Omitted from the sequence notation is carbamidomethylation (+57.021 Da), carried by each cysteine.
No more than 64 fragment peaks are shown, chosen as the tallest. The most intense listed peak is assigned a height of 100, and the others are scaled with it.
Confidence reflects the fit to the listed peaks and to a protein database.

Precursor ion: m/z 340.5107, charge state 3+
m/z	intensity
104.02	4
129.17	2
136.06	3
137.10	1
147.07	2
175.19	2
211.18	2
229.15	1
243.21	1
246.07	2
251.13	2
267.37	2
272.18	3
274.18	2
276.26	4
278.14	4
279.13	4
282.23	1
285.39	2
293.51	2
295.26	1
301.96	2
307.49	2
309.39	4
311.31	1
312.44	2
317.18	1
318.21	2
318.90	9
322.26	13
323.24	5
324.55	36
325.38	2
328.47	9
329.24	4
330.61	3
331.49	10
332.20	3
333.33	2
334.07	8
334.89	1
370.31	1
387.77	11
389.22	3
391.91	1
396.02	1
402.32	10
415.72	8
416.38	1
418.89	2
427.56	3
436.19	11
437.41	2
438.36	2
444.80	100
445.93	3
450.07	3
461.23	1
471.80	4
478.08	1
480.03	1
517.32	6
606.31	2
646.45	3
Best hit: MNKEQLEK (very strong)
Molecular formula: C42H74N12O15S; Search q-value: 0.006; From protein: Fructose-bisphosphate aldolase class 1 (fda, A6QK93); Protein's organism: Staphylococcus aureus; Neutral mass: 1018.510 Da; Order not shown by the fragments: E7-K8
Ions assigned:
- 444.80: y7^2+
- 387.77: y6^2+
- 436.19: y7-H2O^2+ or y7-NH3^2+
- 517.32: y4
- 276.26: y2
- 389.22: y3
- 646.45: y5

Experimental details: Biological source: Staphylococcus aureus subsp. aureus str. Newman. The protease here was trypsin. Fragmentation type: CID. Expect fragment mass errors of up to 0.5 m/z.